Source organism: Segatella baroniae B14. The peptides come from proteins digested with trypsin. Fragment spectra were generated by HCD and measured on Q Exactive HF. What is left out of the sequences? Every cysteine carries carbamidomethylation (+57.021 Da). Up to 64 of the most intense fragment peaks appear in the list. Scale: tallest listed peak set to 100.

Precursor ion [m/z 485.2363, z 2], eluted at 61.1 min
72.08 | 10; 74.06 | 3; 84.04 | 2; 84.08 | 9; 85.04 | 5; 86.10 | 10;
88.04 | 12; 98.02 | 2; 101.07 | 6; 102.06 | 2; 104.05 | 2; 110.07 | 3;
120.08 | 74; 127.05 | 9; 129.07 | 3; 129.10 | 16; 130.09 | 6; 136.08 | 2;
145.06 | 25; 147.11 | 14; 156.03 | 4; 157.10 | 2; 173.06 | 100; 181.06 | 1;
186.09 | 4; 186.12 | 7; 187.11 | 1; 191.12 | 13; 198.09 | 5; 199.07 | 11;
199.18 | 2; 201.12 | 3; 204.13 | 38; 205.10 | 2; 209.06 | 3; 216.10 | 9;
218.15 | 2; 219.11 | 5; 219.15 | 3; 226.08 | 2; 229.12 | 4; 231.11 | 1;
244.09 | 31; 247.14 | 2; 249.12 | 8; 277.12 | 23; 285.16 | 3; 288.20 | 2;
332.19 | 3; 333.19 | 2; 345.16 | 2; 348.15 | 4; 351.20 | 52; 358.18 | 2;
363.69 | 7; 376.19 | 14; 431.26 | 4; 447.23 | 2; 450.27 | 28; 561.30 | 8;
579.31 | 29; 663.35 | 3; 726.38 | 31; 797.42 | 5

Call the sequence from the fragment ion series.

Given a precursor m/z of 485.2363 and a charge of 2+, the neutral mass equals 968.458 Da.

Start at 19.018 (water plus a proton) and follow the y series from the C-terminus:
y1 147.11: +128.09 = K
y2 204.13: +57.02 = G
y3 351.20: +147.07 = F
y4 450.27: +99.07 = V
y5 579.31: +129.04 = E
y6 726.38: +147.07 = F
y7 797.42: +71.04 = A
End of the y ladder to MH+: 172.05 = a gap that could be D + G

b ladder, read from the N-terminal end, beginning with a proton (1.007):
b2 173.06: +172.05 = a gap that could be D + G
b3 244.09: +71.03 = A

That gives <gap 172.05>AFEVFGK; these steps do not settle the rest.

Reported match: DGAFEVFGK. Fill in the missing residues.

172.05 Da is DG, whose residues add up to 172.048.
The whole peptide comes to 968.460 Da, against 968.458 measured.

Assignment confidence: near certain
Peak labels:
173.06	b2
120.08	F immonium
351.20	y3
204.13	y2
726.38	y6
244.09	b3
579.31	y5
450.27	y4
145.06	a2
277.12	int. FE
129.10	y1-H2O
147.11	y1
376.19	int. FEV
191.12	int. AF-CO
88.04	a1
72.08	V immonium
216.10	a3
84.08	K-NH3 immonium
561.30	y5-H2O
249.12	int. FE-CO
186.12	y2-H2O
363.69	y6²⁺
101.07	int. GA-CO
130.09	y1-NH3
219.11	int. AF
797.42	y7
348.15	int. AFE
229.12	int. EV
201.12	int. EV-CO
129.07	int. GA
219.15	int. VF-CO
205.10	int. FG
333.19	y3-H2O
226.08	b3-H2O
84.04	E-H2O immonium
358.18	int. FEV-H2O
102.06	E immonium
247.14	int. VF
447.23	int. AFEV
187.11	y2-NH3
Likely also present: VGQISSAFTMVNAK/3 at m/z 484.92, with b2 157.10, y2 218.15, b3 285.16, y3 332.19, y4 431.26, y6 663.35